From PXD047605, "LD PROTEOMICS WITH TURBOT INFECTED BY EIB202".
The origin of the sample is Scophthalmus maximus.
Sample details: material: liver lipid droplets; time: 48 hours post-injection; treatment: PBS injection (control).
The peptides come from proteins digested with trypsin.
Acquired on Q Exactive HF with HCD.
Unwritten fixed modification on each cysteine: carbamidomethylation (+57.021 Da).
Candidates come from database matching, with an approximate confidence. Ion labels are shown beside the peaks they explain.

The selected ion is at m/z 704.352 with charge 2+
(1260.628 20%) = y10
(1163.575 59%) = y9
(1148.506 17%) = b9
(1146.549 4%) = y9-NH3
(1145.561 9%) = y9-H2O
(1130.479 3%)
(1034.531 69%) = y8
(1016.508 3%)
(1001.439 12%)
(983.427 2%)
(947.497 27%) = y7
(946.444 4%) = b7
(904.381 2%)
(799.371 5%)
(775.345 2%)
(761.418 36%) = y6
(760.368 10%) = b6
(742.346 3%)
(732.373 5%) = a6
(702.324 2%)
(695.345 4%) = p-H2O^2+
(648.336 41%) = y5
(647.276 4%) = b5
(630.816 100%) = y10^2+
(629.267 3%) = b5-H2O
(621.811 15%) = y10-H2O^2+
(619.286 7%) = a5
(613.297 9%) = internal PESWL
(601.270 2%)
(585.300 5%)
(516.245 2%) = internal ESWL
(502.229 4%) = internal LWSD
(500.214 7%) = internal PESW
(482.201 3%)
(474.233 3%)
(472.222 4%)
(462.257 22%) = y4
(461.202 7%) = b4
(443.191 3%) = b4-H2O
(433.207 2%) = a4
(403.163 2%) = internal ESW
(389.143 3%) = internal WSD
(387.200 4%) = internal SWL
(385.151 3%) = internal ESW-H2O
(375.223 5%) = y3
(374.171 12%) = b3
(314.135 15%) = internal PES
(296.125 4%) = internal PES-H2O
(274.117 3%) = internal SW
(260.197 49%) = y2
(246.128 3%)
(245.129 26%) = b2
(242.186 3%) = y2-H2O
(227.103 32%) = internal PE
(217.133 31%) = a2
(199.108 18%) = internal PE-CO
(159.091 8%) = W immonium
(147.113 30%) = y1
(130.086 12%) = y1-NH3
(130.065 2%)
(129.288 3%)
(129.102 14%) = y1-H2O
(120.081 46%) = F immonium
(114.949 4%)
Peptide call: FPESWLWSDIK (confident, 99%)
Chemical formula: C69H94N14O18
Share of listed intensity explained: 93%
Bond coverage: 10 of 10